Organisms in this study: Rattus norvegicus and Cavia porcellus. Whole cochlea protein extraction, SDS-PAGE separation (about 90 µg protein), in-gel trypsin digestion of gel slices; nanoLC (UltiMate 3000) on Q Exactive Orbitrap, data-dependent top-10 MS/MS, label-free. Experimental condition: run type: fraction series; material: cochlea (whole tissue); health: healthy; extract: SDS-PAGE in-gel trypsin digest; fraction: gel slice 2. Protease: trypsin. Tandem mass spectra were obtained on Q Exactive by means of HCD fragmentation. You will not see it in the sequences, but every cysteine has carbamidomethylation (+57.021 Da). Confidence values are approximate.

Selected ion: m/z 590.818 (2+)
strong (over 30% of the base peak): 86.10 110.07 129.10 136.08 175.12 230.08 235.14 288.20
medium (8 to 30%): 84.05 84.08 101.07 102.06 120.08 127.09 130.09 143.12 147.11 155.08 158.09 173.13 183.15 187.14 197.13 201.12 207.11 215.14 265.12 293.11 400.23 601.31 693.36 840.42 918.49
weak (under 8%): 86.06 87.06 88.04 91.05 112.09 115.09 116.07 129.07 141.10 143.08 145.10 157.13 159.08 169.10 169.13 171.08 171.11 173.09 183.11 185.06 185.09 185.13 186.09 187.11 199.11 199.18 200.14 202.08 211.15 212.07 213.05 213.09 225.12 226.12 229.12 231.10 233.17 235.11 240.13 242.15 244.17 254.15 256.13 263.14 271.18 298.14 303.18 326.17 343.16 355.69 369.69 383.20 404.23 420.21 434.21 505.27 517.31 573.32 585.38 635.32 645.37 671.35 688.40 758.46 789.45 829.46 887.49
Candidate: YVETATIDIR
Probability correct: 0.98
Modified residues: none
Elemental formula: C52H85N13O18
Intensity explained: 37%
Cleavages seen: 5 of 9
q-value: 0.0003
From protein: Myosin-binding protein C, slow-type (MYBPC1, H0VIL5)
Taxon: Cavia porcellus
Neutral mass: 1179.621 Da
Order not shown by the fragments: Y1-V2, A5-D8
Annotation: y1+ = 175.12, y2+ = 288.20, y6+ = 688.40, y7+ = 789.45, y8+ = 918.49, b2+ = 263.14, y1-NH3+ = 158.09, y2-NH3+ = 271.18, a2+ = 235.14, imm(E-H2O) = 84.05, imm(L/I) = 86.10, imm(D) = 88.04, imm(E) = 102.06, imm(R-NH3) = 112.09, imm(Y) = 136.08
Probable second peptide in the scan: YEELQITAGR (2+, m/z 590.31): b2+ = 293.11, y3+ = 303.18, y4+ = 404.23, y5+ = 517.31, y6+ = 645.37, y7+ = 758.46